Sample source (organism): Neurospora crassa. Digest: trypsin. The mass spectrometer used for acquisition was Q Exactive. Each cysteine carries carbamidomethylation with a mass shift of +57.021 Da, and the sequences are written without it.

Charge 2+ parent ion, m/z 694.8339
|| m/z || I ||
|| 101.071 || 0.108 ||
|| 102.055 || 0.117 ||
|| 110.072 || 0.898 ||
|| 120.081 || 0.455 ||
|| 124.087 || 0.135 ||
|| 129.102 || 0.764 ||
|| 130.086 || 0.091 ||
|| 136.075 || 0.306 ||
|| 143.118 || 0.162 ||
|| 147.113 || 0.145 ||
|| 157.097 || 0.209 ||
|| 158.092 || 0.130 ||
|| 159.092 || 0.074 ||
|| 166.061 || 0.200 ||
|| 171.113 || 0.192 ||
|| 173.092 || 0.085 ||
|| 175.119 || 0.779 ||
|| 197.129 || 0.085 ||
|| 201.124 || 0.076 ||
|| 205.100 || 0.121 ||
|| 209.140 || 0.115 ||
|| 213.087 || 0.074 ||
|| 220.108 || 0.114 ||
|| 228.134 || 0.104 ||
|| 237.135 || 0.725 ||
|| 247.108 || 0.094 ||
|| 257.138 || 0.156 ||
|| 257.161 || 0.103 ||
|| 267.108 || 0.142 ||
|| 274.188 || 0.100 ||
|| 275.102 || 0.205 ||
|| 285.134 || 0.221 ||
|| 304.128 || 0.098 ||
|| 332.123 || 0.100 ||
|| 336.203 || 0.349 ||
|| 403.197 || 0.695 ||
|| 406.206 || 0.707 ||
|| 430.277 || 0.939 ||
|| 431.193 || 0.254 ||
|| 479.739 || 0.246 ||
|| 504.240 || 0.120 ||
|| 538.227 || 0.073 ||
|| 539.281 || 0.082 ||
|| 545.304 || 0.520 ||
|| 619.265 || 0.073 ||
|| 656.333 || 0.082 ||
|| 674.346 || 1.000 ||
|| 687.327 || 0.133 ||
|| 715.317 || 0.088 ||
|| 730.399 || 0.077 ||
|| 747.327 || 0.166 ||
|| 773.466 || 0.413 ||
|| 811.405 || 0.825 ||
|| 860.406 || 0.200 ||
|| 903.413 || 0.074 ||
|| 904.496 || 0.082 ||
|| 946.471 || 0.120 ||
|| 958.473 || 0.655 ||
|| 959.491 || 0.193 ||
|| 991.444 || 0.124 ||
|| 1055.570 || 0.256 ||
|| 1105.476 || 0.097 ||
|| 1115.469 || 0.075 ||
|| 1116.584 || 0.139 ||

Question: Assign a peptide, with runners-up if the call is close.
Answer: (pyro)-QYGVFHEDGVVR, 0.99

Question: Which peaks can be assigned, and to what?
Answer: 674.346 is y6; 430.277 is y4; 110.072 is imm. H; 811.405 is y7; 175.119 is y1; 129.102 is internal-GV-CO; 406.206 is y7 2+; 403.197 is a4; 958.473 is y8; 545.304 is y5; 120.081 is imm. F; 136.075 is imm. Y; 431.193 is b4; 479.739 is y8 2+; 285.134 is internal-FH; 157.097 is internal-GV; 275.102 is b2; 257.138 is internal-FH-CO; 267.108 is internal-HE; 687.327 is a6; 158.092 is y1-NH3; 102.055 is imm. E; 101.071 is imm. Q; 257.161 is y2-NH3; 274.188 is y2; 332.123 is b3; 304.128 is a3; 247.108 is a2; 715.317 is b6; 656.333 is y6-H2O; 1115.469 is b10

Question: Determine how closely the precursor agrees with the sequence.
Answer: Error in ppm: +0.9 (calculated m/z 694.8333).

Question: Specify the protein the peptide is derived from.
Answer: Zinc-containing alcohol dehydrogenase (mig-6, Q7S0R4), residues 124 to 135.